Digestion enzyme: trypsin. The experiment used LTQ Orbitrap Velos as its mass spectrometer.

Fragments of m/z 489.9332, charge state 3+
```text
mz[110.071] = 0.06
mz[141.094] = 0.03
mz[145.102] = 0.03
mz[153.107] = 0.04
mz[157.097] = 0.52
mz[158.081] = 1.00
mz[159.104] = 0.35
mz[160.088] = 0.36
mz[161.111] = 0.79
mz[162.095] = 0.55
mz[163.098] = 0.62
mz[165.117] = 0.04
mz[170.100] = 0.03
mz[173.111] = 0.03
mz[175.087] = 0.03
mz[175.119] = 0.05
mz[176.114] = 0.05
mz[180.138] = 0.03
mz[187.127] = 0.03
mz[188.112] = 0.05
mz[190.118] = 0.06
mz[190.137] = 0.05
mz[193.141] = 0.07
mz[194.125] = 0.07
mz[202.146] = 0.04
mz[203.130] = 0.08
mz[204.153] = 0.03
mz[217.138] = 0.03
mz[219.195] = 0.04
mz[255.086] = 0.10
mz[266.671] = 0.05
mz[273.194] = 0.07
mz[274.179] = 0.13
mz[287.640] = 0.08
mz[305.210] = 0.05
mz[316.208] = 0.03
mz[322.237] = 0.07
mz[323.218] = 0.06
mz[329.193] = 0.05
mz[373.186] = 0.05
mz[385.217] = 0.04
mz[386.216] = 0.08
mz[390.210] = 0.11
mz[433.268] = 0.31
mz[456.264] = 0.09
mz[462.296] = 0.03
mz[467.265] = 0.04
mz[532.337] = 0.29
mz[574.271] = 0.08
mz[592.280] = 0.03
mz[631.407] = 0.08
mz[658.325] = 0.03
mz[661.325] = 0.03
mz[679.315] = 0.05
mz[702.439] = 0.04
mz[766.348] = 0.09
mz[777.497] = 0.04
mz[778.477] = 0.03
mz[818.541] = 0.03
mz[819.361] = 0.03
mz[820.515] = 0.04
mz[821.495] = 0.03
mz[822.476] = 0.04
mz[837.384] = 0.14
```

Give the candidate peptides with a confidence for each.
1. [iTRAQ8plex]-QVVASSW[Oxidation]GTGR [0.90]

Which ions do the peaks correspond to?
175.12: y1 | 287.64: y5-H2O²⁺ | 305.21: tag ion | 373.19: y4-NH3 | 390.21: y4 | 433.27: b1 | 532.34: b2 | 574.27: y5-H2O | 592.28: y5 | 631.41: b3 | 679.32: y6 | 702.44: b4 | 766.35: y7 | 837.38: y8

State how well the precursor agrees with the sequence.
The theoretical m/z is 489.9334, which gives an error of -0.5 ppm.

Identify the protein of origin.
Large ribosomal subunit protein uL4 C-terminal domain-containing protein (PHATRDRAFT_51018, B7G1Y6), residues 84 to 94; the same sequence is also encoded elsewhere (other genes: 1).

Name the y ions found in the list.
y1, y4, y5, y6, y7 and y8.

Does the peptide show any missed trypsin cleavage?
No missed cleavages.